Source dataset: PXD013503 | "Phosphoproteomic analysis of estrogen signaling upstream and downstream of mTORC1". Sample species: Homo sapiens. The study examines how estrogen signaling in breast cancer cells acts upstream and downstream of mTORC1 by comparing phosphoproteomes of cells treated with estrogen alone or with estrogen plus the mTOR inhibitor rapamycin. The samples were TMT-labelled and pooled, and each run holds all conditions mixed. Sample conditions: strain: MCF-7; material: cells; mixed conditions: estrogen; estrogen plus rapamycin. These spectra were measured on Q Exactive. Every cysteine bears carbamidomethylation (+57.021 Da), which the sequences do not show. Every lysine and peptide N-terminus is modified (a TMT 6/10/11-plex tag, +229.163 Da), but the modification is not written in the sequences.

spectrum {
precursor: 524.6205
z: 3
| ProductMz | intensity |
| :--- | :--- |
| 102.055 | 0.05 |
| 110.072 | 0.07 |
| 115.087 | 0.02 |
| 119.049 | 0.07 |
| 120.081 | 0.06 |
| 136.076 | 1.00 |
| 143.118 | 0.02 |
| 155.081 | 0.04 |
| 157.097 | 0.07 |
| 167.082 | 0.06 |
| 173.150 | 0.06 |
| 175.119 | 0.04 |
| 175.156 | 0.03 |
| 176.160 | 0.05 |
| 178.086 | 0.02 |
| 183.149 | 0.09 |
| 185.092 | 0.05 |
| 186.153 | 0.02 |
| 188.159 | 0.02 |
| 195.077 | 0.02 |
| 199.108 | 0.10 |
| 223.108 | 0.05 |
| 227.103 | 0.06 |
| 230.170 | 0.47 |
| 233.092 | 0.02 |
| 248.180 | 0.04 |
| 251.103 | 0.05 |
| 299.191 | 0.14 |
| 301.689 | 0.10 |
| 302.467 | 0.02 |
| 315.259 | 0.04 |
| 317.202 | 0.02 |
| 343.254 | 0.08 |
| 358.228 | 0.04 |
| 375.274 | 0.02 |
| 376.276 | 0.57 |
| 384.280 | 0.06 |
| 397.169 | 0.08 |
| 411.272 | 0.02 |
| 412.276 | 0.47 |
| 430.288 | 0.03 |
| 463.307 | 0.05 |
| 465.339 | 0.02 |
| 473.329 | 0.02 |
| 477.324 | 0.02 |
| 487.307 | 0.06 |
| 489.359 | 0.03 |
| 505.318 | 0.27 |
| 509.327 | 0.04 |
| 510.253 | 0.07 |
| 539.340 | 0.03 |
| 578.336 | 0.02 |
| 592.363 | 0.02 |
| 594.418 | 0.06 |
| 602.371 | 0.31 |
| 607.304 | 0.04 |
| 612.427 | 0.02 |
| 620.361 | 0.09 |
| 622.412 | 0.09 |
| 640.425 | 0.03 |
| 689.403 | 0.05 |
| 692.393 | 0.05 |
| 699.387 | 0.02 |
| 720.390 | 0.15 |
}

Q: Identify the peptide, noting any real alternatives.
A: S(ph)LPIYSPEK
Estimated confidence: confident

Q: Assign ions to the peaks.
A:
376.276  y1
505.318  y2
602.371  y3
301.689  y3^2
689.403  y4
397.169  b1
510.253  b2
607.304  b3
720.390  b4
487.307  y2-H2O
412.276  b2-H3PO4
509.327  b3-H3PO4
622.412  b4-H3PO4
692.393  a4
157.097  internal SP-CO
167.082  internal SP-H2O
185.092  internal SP
199.108  internal PE-CO
223.108  internal YS-CO
227.103  internal PE
233.092  internal YS-H2O
251.103  internal YS
102.055  E immonium
136.076  Y immonium
230.170  whole tag

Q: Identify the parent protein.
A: Unconventional myosin-Ib (MYO1B, O43795), residues 60 to 68.